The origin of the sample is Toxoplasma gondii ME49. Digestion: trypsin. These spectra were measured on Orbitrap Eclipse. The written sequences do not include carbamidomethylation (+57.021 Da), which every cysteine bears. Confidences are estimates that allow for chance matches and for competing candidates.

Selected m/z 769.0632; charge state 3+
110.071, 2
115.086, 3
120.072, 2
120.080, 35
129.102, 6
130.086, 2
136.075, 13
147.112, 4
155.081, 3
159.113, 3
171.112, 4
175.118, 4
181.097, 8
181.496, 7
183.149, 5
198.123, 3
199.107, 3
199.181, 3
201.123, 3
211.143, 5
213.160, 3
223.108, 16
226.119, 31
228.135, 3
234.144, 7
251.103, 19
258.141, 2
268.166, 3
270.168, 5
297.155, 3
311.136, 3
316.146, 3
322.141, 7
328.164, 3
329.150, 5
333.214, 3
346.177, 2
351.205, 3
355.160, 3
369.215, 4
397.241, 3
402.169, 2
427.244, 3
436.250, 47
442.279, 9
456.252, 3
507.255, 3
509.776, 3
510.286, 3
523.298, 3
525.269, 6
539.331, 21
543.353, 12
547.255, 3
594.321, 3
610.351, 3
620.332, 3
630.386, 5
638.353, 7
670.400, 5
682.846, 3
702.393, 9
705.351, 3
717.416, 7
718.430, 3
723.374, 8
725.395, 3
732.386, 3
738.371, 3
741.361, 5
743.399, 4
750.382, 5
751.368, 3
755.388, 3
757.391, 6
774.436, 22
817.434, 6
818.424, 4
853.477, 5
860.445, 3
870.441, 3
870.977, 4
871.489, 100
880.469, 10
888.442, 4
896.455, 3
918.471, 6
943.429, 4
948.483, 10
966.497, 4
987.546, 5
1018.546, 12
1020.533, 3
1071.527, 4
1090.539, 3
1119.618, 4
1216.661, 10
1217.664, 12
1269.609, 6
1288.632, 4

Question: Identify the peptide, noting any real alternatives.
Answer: SYAPQPLGTSSPTFPGSSPLVSK
Confidence: 0.99

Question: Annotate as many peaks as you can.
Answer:
120.080: immonium F
129.102: y1-H2O
130.086: y1-NH3
136.075: immonium Y
147.112: y1
155.081: internal-PG
171.112: internal-LG
181.097: internal-PT-H2O
183.149: internal-PL-CO
198.123: internal-PQ-CO
199.107: internal-PT
211.143: internal-PL
213.160: internal-LV
223.108: a2
226.119: internal-PQ
234.144: y2
251.103: b2
268.166: internal-PLG
297.155: internal-APQ
322.141: b3
328.164: internal-PTF-H2O
333.214: y3
346.177: internal-PTF
369.215: internal-PLGT
427.244: y9-H2O++
436.250: y9++
509.776: y10++
543.353: y5
547.255: b5
630.386: y6
717.416: y7
757.391: b7
774.436: y8
853.477: y9-H2O
870.977: y18-H2O++
871.489: y9
1018.546: y10
1071.527: b11-H2O
1119.618: y11
1216.661: y12
1217.664: y12 isotope
1269.609: b13-H2O

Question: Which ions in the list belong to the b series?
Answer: b2, b3, b5 and b7.

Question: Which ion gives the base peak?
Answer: mz=871.489; ion=y9; description=the last 9 residues (PGSSPLVSK), charge 1+

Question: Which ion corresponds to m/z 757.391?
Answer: m/z 757.391 is b7: the first 7 residues (SYAPQPL), charge 1+.

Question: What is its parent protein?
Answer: non-specific serine/threonine protein kinase (ROP37, A0A125YK14), residues 253 to 275.